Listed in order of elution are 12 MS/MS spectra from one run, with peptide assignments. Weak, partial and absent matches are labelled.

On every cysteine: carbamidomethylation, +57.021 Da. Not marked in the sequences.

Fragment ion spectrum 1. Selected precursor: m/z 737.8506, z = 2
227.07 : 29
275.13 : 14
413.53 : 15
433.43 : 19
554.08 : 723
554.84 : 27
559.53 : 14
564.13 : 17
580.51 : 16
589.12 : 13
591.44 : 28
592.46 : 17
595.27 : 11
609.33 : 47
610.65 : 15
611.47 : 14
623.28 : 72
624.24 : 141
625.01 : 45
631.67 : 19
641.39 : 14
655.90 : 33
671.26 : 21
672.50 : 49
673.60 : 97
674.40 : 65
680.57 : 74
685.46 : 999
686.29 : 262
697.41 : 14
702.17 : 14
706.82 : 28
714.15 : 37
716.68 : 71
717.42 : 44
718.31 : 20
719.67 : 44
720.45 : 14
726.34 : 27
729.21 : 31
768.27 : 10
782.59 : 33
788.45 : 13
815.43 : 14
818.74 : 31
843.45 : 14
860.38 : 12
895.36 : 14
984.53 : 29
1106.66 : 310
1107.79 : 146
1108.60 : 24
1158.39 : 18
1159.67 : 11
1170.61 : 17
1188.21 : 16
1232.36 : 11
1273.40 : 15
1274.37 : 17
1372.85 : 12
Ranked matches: not identified

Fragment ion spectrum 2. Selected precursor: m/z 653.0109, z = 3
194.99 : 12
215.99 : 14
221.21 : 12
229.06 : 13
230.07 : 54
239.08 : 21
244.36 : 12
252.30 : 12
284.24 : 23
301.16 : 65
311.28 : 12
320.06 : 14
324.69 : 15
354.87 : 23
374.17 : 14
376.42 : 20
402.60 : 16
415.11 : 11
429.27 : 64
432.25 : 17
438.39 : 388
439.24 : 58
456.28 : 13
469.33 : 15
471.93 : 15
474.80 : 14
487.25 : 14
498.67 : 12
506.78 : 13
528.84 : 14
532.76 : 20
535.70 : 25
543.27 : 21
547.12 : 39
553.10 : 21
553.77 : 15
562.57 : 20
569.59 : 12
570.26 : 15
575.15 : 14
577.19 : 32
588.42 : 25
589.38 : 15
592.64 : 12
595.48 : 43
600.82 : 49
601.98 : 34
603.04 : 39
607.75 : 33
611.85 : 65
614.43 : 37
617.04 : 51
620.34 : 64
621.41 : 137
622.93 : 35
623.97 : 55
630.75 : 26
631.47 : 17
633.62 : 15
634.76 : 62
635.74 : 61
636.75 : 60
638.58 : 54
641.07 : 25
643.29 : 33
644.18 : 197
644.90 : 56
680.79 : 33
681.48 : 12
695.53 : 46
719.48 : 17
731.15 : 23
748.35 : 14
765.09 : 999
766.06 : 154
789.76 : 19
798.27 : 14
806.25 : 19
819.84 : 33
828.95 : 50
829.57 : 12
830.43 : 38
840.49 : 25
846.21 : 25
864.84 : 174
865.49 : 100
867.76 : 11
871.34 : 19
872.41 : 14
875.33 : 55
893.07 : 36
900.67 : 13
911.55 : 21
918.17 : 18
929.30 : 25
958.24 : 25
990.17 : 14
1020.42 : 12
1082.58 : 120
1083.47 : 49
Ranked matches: {"TQAKPATTAPDARPAMSSR": "strong, 95%"}
Chemical formula: C80H137N27O28S
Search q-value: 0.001
Fragment assignments: 230.07 [b2], 301.16 [b3], 429.27 [b4], 438.39 [y8++], 621.41 [y12-H2O++], 765.09 [y15++], 828.95 [y16++], 864.84 [y17++], 1082.58 [b11], 1083.47 [b11 iso1]

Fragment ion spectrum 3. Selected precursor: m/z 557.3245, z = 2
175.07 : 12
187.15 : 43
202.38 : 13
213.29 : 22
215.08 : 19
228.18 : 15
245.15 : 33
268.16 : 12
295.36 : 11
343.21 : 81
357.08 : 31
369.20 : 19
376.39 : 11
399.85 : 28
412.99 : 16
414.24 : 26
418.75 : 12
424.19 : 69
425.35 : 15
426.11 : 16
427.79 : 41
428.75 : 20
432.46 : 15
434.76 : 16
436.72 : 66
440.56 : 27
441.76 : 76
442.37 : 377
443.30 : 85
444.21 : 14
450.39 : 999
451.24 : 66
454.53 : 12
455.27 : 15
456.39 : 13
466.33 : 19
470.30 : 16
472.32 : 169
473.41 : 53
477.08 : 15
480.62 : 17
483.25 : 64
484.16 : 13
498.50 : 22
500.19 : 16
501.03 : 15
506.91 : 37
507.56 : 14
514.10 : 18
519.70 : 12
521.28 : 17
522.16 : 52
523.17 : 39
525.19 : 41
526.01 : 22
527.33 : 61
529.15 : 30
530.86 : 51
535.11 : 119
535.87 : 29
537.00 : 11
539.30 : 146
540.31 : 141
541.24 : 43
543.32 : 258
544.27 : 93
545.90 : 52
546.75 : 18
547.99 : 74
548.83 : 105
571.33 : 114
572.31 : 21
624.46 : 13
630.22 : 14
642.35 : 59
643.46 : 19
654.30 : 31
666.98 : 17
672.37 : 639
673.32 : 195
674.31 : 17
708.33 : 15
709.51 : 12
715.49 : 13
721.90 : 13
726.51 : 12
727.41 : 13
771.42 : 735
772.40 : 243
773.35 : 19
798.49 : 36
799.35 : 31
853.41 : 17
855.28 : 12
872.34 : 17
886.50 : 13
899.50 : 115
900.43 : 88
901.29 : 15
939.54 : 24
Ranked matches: {"TLKVEAPAER": "very strong, 98%"}
Chemical formula: C48H84N14O16
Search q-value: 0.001
Fragment assignments: 187.15 [a2], 343.21 [b3], 414.24 [a4], 442.37 [b4], 443.30 [b4 iso1], 450.39 [y8++], 472.32 [y4], 473.41 [y4 iso1], 506.91 [y9++], 543.32 [y5], 544.27 [y5 iso1], 571.33 [b5], 572.31 [b5 iso1], 642.35 [b6], 643.46 [b6 iso1], 654.30 [y6-H2O], 672.37 [y6], 673.32 [y6 iso1], 771.42 [y7], 772.40 [y7 iso1], 899.50 [y8], 939.54 [b9]

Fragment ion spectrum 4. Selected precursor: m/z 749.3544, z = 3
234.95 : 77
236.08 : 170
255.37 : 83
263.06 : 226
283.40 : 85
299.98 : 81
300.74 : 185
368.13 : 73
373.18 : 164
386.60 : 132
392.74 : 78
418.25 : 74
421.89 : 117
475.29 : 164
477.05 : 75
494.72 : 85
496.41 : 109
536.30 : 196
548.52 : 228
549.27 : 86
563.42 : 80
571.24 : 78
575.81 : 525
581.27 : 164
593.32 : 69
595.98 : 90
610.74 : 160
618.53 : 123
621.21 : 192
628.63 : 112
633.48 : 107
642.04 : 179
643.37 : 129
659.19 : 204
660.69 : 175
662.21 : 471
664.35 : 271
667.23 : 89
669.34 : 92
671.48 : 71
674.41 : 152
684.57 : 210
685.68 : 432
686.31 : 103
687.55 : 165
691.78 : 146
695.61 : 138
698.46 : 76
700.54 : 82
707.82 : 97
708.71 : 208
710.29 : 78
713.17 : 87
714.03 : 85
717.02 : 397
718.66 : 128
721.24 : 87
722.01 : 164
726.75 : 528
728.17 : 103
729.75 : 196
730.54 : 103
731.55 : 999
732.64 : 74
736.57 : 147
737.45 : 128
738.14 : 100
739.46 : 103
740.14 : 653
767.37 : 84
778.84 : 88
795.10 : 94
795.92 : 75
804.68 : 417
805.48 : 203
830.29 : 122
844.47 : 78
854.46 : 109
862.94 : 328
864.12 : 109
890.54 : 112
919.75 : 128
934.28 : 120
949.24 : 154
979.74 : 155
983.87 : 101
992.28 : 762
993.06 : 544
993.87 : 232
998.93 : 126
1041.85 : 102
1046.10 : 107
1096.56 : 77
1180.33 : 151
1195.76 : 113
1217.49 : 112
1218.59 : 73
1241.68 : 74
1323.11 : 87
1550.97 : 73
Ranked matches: {"YVSGDHVDRGPGSDGKEWER": "strong, 85%"}
Chemical formula: C95H140N30O34
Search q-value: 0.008
Fragment assignments: 234.95 [a2], 263.06 [b2], 575.81 [y15+++], 621.21 [b12++], 659.19 [b6], 662.21 [y18+++], 664.35 [b13++], 687.55 [y12++], 722.01 [b14++], 740.14 [b7-H2O], 804.68 [y6], 862.94 [y15++], 949.24 [y17++], 992.28 [y18++], 1041.85 [y19++], 1217.49 [y11], 1218.59 [y11 iso1]

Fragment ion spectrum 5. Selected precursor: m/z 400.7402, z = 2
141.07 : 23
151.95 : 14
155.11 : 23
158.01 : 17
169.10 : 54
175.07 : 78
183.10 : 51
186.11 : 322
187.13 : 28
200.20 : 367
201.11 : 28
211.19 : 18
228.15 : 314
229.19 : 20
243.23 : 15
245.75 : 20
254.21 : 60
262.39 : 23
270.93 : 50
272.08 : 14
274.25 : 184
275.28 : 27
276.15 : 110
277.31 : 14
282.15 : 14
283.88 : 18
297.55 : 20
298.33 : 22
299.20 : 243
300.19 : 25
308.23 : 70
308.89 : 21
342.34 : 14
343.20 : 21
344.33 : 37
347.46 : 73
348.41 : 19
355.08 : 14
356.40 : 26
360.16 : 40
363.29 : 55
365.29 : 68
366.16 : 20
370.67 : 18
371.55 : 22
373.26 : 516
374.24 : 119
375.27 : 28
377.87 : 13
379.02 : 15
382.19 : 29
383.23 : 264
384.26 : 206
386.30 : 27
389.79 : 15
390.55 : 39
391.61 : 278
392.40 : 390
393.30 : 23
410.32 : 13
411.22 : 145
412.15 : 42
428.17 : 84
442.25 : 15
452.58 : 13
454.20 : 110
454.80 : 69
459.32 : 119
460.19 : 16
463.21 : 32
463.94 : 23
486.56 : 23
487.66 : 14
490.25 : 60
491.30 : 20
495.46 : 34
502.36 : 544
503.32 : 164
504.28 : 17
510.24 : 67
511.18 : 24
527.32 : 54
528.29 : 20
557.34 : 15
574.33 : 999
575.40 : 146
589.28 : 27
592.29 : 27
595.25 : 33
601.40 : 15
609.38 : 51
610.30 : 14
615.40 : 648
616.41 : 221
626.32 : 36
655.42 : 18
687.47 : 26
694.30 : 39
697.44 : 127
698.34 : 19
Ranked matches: {"ANLEVVR": "strong, 90%"}
Chemical formula: C34H61N11O11
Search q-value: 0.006
Fragment assignments: 169.10 [b2-NH3], 175.07 [y1], 186.11 [b2], 274.25 [y2], 299.20 [b3], 373.26 [y3], 374.24 [y3 iso1], 391.61 [precursor-H2O++], 411.22 [b4-NH3], 412.15 [b4-NH3 iso1], 428.17 [b4], 502.36 [y4], 503.32 [y4 iso1], 510.24 [b5-NH3], 511.18 [b5-NH3 iso1], 527.32 [b5], 528.29 [b5 iso1], 609.38 [b6-NH3], 610.30 [b6-NH3 iso1], 615.40 [y5], 616.41 [y5 iso1], 626.32 [b6]

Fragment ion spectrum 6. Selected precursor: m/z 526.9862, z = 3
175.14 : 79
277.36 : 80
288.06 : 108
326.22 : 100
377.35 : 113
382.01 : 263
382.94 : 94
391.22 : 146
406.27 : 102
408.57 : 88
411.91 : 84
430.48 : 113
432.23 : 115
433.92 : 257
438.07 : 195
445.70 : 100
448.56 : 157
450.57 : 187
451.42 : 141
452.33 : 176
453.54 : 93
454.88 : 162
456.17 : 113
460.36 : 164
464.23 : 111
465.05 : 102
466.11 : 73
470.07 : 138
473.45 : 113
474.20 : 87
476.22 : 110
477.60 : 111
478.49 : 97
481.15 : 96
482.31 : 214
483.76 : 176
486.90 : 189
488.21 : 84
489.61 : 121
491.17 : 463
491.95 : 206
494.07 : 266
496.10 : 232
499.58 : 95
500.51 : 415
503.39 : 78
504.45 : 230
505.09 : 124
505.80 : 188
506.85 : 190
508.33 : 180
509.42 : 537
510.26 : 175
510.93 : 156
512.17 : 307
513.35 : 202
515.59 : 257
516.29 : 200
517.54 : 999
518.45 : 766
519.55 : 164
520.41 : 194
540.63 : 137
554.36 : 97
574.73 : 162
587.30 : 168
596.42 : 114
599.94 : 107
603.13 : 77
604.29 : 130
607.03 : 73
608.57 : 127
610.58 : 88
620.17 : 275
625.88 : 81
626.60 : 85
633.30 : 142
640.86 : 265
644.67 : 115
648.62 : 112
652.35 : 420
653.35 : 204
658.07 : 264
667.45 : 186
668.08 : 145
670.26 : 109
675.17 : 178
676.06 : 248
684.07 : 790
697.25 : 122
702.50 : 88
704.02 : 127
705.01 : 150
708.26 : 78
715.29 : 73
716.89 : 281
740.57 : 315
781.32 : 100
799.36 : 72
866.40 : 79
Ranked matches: {"VLKSLEEQGLVHVK": "strong, 95%"}
Chemical formula: C71H123N19O21
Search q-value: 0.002
Fragment assignments: 464.23 [b8++ or y4-H2O], 482.31 [y4], 652.35 [y6], 653.35 [y6 iso1], 667.45 [b12++], 684.07 [y12++], 716.89 [b13++], 740.57 [y13++], 799.36 [b7]

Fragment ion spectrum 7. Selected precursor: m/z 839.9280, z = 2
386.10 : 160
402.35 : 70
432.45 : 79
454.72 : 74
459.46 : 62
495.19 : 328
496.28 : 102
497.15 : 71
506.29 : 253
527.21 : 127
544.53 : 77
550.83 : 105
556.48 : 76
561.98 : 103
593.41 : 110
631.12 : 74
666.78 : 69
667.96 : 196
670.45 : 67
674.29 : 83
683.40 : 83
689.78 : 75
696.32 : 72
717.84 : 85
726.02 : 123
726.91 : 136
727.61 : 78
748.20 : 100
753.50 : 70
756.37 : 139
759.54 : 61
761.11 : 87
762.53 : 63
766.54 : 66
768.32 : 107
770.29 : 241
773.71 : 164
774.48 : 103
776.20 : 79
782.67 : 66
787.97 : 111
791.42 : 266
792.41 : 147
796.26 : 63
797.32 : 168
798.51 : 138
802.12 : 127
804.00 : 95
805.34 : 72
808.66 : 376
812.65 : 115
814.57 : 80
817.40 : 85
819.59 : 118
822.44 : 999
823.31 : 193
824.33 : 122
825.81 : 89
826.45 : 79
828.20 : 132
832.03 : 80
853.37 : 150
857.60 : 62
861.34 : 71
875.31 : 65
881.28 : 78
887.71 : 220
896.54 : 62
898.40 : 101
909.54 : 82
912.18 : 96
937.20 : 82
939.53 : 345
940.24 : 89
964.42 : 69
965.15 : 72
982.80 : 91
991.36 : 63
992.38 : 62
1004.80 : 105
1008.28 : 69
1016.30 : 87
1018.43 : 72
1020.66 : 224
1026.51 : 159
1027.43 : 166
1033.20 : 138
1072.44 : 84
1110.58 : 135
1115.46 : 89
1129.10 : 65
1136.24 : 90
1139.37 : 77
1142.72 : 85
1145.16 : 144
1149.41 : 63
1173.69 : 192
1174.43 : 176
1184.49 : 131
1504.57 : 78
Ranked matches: none found

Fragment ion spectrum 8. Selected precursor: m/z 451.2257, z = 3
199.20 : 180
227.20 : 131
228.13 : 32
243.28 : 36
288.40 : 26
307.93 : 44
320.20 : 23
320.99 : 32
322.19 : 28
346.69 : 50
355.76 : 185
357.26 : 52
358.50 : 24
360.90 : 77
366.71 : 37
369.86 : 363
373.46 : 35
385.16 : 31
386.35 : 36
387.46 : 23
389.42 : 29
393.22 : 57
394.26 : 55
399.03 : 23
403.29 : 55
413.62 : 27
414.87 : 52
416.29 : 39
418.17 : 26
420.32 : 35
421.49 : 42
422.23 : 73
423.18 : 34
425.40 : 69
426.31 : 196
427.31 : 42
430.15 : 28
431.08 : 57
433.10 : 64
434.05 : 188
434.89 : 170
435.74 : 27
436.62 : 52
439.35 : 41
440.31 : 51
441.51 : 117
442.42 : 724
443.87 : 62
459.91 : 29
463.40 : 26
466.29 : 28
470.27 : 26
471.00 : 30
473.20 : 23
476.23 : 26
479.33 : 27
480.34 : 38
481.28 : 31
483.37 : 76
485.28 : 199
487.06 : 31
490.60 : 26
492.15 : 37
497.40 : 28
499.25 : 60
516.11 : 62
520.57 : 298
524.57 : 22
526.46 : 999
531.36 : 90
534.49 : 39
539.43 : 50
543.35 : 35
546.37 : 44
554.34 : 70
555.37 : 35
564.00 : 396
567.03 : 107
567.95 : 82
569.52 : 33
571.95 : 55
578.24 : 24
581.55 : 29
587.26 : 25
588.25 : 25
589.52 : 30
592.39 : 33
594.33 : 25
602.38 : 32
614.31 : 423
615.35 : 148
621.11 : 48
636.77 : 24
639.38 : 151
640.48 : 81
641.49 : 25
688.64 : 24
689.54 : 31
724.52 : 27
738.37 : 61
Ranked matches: no peptide assigned

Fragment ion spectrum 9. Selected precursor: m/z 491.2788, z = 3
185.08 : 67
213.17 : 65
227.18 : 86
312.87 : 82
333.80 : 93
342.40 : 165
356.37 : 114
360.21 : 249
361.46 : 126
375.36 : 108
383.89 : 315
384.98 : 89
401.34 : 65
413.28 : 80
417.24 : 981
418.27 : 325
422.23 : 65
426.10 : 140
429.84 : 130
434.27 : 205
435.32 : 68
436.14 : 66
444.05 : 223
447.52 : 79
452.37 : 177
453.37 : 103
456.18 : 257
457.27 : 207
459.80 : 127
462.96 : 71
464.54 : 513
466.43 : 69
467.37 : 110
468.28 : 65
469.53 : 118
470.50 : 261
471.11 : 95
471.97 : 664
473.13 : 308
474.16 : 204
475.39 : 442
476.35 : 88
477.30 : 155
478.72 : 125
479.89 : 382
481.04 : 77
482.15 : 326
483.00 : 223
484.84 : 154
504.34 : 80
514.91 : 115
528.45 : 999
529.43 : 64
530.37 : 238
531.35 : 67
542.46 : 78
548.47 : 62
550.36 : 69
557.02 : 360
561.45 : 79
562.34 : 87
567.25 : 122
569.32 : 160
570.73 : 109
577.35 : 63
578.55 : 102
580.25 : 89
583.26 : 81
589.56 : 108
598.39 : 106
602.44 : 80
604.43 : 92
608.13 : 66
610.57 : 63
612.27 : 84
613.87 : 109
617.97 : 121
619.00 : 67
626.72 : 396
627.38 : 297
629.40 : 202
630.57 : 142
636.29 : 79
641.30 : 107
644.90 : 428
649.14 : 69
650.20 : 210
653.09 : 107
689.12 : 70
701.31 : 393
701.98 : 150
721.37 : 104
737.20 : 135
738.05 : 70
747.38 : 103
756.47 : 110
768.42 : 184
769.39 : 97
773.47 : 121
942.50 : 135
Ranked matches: {"LRAEVPFELGGQR": "strong, 90%"}
Chemical formula: C65H106N20O19
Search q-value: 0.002
Fragment assignments: 333.80 [b6++], 360.21 [y3], 417.24 [y4], 418.27 [y4 iso1], 452.37 [y8++ or b4-H2O], 471.97 [b8++], 528.45 [b9++], 530.37 [y5], 531.35 [y5 iso1], 557.02 [b10++], 569.32 [b5], 942.50 [b8]

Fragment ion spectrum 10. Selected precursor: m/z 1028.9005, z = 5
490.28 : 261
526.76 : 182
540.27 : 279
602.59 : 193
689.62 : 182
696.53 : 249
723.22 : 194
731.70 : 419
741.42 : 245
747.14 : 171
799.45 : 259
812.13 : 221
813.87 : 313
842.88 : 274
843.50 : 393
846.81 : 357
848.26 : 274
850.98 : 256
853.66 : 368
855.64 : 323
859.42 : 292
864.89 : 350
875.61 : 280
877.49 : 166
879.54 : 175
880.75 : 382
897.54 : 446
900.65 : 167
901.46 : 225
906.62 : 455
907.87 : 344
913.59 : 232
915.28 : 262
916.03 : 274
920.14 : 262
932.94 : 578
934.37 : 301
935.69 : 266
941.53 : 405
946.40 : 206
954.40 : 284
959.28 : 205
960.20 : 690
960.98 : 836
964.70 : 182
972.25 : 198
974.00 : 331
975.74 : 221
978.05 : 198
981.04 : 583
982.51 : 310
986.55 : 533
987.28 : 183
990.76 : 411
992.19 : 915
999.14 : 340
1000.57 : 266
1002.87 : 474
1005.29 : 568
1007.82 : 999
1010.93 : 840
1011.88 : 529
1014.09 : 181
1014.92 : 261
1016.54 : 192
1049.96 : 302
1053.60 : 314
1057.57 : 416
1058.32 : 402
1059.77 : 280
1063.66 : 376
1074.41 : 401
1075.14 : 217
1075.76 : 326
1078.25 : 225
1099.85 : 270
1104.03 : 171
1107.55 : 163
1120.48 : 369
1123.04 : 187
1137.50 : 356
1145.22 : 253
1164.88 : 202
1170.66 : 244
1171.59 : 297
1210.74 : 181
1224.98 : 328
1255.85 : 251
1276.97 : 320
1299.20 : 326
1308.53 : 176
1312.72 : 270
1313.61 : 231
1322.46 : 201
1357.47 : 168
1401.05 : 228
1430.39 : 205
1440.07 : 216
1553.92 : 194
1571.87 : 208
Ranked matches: unassigned

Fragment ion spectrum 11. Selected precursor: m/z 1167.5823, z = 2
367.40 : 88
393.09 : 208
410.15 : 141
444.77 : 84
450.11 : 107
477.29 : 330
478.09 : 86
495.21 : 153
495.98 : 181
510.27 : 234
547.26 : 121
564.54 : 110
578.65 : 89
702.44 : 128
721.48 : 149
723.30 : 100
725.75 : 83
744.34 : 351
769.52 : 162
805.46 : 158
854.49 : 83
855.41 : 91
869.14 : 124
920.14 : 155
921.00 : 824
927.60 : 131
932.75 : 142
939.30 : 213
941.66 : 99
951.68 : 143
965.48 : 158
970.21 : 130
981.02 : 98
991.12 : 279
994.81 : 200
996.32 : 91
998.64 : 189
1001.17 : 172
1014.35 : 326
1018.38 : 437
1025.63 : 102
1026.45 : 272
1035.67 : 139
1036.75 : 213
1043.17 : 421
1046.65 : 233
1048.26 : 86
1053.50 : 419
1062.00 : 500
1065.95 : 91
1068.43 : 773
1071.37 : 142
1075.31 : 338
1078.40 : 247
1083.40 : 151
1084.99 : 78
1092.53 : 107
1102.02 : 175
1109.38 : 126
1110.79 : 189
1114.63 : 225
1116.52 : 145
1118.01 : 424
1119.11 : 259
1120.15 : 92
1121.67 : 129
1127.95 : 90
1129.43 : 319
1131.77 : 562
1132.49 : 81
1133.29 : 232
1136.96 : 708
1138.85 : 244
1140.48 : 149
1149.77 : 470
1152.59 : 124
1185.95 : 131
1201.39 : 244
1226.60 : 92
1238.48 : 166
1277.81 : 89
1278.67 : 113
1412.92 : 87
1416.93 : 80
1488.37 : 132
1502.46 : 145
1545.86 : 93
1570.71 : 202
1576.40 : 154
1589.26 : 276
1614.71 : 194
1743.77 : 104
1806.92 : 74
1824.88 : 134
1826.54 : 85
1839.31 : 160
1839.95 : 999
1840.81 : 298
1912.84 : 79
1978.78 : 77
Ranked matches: {"QAPVVPGAPTSEDEIVSFGDYR": "weak, 50%"}
Fragment assignments: 477.29 [b5-H2O], 478.09 [b5-H2O iso1], 495.21 [b5], 510.27 [y4], 702.44 [b8-H2O], 744.34 [y6], 970.21 [y18++], 1068.43 [y20++ or y9-NH3], 1116.52 [b12-H2O], 1416.93 [y12], 1614.71 [y14], 1806.92 [b18-H2O], 1824.88 [b18], 1839.95 [y17], 1840.81 [y17 iso1], 1978.78 [b20-H2O]

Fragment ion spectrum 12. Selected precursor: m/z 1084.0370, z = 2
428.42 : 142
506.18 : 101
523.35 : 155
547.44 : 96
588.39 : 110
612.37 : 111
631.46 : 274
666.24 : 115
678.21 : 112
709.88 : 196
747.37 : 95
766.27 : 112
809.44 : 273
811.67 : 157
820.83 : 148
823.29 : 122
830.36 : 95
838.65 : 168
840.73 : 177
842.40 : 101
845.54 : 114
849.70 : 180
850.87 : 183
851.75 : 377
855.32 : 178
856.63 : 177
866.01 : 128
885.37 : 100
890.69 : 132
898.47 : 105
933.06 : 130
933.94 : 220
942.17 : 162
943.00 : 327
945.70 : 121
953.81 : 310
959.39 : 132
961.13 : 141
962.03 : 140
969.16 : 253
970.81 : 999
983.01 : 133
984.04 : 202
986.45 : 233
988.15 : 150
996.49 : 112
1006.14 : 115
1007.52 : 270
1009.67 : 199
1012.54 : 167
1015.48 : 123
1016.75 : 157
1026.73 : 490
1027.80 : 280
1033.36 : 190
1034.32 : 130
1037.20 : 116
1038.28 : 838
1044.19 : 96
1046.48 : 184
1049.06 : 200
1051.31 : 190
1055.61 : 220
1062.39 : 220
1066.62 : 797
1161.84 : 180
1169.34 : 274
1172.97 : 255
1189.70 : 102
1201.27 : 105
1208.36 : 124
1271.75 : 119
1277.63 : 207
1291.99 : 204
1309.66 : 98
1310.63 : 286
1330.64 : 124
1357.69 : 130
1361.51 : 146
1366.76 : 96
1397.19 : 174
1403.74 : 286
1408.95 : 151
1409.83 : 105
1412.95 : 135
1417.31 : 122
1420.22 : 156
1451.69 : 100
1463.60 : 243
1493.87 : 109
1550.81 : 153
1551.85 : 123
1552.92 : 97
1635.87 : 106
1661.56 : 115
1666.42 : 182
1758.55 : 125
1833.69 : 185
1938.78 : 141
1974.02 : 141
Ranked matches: none found

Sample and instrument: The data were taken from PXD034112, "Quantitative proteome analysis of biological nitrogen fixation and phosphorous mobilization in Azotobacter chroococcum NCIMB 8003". Sample details: organism: Azotobacter chroococcum; strain: NCIMB 8003; material: cells. The digestion used trypsin. MS2 spectra: CID, acquired on Orbitrap Fusion. Fragment masses are of low resolution, good to about 0.5 m/z.